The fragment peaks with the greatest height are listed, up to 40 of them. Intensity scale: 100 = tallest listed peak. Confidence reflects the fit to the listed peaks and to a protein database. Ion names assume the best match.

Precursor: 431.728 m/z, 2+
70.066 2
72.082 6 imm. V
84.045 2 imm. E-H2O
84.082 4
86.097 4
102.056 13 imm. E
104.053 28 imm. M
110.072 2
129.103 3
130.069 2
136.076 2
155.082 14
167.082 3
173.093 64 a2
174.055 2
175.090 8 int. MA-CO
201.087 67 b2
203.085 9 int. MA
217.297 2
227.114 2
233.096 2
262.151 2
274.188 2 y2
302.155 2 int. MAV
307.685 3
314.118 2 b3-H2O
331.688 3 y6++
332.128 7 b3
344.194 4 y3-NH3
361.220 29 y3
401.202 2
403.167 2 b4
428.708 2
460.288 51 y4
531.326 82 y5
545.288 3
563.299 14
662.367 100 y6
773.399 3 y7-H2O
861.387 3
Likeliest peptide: AEMAVSRV - 99%
Chemical formula: C35H63N11O12S
Share of listed intensity explained: 87%
Backbone bonds with an ion: 5 of 7
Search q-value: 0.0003
Organism: Homo sapiens
Residues the ladder does not order: A1-E2, R7-V8

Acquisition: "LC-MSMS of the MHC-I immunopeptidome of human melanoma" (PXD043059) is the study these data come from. The sample under study is from Homo sapiens. No protease was used to prepare these peptides. Instrument of acquisition: orbitrap.